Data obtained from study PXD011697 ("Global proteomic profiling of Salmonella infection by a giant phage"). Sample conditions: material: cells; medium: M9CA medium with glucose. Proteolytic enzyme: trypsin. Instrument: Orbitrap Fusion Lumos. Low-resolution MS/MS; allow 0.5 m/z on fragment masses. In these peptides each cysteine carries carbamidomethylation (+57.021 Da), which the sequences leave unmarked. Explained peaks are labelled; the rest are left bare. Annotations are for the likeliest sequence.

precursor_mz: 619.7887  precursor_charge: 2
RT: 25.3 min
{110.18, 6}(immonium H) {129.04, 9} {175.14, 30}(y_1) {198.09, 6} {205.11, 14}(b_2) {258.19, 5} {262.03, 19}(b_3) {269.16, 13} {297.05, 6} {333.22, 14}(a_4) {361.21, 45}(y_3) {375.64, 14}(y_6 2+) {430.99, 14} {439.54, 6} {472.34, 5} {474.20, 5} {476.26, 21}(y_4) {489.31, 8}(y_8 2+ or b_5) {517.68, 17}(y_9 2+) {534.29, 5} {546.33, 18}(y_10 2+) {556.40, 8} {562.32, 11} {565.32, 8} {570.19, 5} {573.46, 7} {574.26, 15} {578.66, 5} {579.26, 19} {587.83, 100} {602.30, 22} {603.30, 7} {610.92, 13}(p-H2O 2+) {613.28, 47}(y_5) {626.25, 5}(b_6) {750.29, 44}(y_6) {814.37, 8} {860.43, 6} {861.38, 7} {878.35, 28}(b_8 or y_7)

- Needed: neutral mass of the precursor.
  The neutral mass is 1237.563 Da, from (m/z − 1.00728) × 2.

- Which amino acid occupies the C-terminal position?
  Arginine, written R.

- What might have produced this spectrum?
  M(+15.99)GGVQHHDSVR, 99%

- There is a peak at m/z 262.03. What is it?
  The ion observed at m/z 262.03 is b_3. It represents the first 3 residues (MGG), charge 1+.